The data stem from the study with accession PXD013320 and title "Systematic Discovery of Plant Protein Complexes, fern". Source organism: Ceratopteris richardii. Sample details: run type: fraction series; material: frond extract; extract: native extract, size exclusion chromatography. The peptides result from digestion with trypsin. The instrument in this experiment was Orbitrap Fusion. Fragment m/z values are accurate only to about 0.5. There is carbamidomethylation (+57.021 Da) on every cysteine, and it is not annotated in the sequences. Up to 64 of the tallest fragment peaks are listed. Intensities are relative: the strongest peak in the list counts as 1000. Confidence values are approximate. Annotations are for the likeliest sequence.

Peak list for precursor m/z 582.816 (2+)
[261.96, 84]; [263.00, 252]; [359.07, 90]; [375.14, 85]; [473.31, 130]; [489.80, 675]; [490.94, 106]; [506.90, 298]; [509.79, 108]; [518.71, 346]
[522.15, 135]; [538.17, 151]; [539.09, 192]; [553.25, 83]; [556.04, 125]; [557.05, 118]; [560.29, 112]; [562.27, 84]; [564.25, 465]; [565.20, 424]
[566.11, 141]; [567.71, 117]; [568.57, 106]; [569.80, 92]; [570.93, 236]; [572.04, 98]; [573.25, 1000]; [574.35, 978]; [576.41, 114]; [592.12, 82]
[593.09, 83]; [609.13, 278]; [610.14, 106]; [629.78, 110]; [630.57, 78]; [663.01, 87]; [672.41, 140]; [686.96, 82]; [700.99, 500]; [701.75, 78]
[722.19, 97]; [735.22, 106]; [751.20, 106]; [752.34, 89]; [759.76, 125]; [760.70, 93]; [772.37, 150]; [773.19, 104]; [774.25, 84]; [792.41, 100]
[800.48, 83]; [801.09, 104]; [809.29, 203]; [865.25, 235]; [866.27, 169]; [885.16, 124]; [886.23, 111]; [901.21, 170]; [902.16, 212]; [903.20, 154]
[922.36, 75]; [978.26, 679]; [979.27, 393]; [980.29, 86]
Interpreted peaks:
  261.96 y2
  375.14 y3
  538.17 y4
  751.20 y6
  865.25 y7
  978.26 y8
  489.80 y8++
  609.13 b6-H2O
  866.27 y7 iso1
  979.27 y8 iso1
What it could be:
  SVLNNVYIDK | 99%
Modified residues: none
Calculated mass: 1163.6186 Da
Bond coverage: 6 of 9
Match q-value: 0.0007
From protein: AB hydrolase-1 domain-containing protein (KP509_20G060200, A0A8T2SHV1)
Location: 99-108
Protein's organism: Ceratopteris richardii
Observed mass: 1163.617 Da
Residues whose order the peaks leave open: S1-V2, N5-V6, D9-K10